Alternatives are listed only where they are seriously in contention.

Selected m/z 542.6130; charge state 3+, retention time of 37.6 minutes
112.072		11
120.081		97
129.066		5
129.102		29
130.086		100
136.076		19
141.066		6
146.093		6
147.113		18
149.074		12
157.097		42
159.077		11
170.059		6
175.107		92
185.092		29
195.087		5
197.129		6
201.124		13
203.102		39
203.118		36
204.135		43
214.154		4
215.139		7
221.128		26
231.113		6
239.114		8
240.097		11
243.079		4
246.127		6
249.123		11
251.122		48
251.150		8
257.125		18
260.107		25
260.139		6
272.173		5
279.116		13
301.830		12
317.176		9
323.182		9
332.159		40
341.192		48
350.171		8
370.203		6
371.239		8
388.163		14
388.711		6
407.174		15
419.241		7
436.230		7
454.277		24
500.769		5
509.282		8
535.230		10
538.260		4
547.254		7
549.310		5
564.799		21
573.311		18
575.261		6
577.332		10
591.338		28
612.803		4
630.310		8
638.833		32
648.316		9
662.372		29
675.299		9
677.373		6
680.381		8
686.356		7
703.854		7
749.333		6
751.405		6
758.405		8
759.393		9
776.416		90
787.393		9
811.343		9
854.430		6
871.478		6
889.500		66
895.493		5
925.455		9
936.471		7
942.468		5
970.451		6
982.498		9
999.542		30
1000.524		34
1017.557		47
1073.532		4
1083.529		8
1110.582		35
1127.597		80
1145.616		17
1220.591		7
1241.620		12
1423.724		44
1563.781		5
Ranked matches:
1) TTFMQQINAHLHGK | firm
Modifications: none
Share of listed intensity explained: 67%
Protein: GPN-loop GTPase (SMACR_01093, A0A8S8ZJH5)
Organism: Sordaria macrospora
Precursor neutral mass: 1624.817 Da
Fragment matches:
120.081,imm(F)
129.102,y1-H2O
130.086,y1-NH3
147.113,y1
175.107,a2
185.092,b2-H2O
195.087,internal HG
203.102,b2
204.135,y2
221.128,internal TF-CO
231.113,internal TF-H2O
249.123,internal TF
251.122,internal FM-CO
251.150,internal HL
257.125,internal QQ
260.107,internal MQ
279.116,internal FM
323.182,y3-H2O
332.159,b3-H2O
341.192,y3
350.171,b3
388.163,internal MQQ
388.711,y7++
407.174,internal FMQ
436.230,internal INAH
454.277,y4
500.769,y9-NH3++
509.282,y9++
535.230,internal FMQQ
564.799,y10-NH3++
573.311,y10++
591.338,y5
638.833,y11++
662.372,y6
703.854,y12-NH3++
759.393,y7-NH3
776.416,y7
889.500,y8
1000.524,y9-NH3
1017.557,y9
1145.616,y10
1423.724,y12

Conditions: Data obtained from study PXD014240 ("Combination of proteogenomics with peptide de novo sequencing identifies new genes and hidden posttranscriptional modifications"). Organism: Sordaria macrospora. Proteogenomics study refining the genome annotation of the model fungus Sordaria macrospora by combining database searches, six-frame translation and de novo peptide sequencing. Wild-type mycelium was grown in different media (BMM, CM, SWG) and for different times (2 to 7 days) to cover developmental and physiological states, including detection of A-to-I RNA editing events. Sample details: strain: R19027 (wild type); genotype: wild type; genome: PRJNA391581; material: mycelium; time: 7 days; medium: BMM liquid medium; method: trypsin digestion, pH 8. Proteolysis was carried out with trypsin.